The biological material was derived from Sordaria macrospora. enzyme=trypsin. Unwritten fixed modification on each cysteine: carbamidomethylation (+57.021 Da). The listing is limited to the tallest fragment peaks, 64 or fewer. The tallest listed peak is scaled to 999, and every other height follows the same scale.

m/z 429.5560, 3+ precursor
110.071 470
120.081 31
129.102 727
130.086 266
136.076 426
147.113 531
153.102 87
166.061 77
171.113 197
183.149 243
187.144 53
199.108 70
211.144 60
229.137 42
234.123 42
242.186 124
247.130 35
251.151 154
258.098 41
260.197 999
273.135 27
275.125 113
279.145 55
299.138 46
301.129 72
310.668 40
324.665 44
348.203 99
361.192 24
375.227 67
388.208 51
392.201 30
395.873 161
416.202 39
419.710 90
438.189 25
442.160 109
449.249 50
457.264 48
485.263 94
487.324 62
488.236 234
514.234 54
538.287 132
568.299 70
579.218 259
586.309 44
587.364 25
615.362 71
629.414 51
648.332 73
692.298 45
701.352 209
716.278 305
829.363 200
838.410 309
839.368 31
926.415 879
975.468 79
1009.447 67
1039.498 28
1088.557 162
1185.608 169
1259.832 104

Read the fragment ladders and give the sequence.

A precursor at m/z 429.5560 with charge 3+ means a neutral mass of 1285.646 Da.

Reading the y ions from the C-terminus, with water plus a proton (19.018) as the start:
y1 147.113: +128.095 = K
y2 260.197: +113.084 = L/I
y3 375.227: +115.030 = D
y4 538.287: +163.060 = Y
y5 701.352: +163.065 = Y
y6 838.410: +137.058 = H
y7 975.468: +137.058 = H
y8 1088.557: +113.089 = L/I
y9 1185.608: +97.051 = P
From the last y ion to the whole peptide (MH+): 101.05 = T

b-ion ladder, read starting at the N-terminus, from a single proton (1.007):
b2 199.108: +198.101 = a gap that could be P + T
b4 449.249: +250.141 = a gap that could be H + L/I
b5 586.309: +137.060 = H

The match is the peptide TPIHHYYDLK. Its calculated mass is 1285.646 Da. Caveat: nothing in these steps tells L from I.

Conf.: 99%
Peak assignments: y1 at 147.11; y2 at 260.20; y3 at 375.23; y4 at 538.29; y5 at 701.35; y6 at 838.41; y6(2+) at 419.71; y7 at 975.47; y7(2+) at 488.24; y8 at 1088.56; y9 at 1185.61; y9(3+) at 395.87; b2 at 199.11; b4 at 449.25; b5 at 586.31; b8(2+) at 514.23; y1-18 at 129.10; y1-17 at 130.09; y2-18 at 242.19; b5-18 at 568.30; b8-18 at 1009.45; a2 at 171.11; internal-PI-28 at 183.15; internal-PI at 211.14; internal-HH-28 at 247.13; internal-IH at 251.15; internal-HY-28 at 273.14; internal-HH at 275.13; internal-HY at 301.13; internal-PIH at 348.20; internal-IHH at 388.21; internal-HHY at 438.19; internal-YYD at 442.16; internal-PIHH at 485.26; internal-HYYD at 579.22; Imm-H at 110.07; Imm-Y at 136.08